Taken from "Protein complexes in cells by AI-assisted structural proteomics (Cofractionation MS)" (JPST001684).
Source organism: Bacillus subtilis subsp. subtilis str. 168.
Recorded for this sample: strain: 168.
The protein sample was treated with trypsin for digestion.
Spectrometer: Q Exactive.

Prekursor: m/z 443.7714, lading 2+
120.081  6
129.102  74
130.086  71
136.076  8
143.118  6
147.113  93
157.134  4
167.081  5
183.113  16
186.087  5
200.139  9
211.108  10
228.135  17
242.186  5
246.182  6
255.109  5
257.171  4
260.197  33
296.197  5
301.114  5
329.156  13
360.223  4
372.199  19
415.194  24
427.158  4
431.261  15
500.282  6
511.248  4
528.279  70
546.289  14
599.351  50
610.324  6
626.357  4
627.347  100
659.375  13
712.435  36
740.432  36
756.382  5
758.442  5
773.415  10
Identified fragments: y1 +K = 147.113, y2 +L = 260.197, b3 +REE = 415.194, b4 +L = 528.279, b5 +V = 627.347, b6 +L = 740.432, y1-H2O = 129.102, y1-NH3 = 130.086, y2-H2O = 242.186, b4-NH3 = 511.248, b5-NH3 = 610.324, a4 = 500.282, a5 = 599.351, a6 = 712.435
Peptide call: REELVLK [fairly high]
Formula: C39H71N11O12 | Error: -0.1 ppm | Share of listed intensity explained: 74% | Backbone bonds with an ion: 4 of 6 | Observed mass: 885.528 Da | Specificity: one end was not made by the enzyme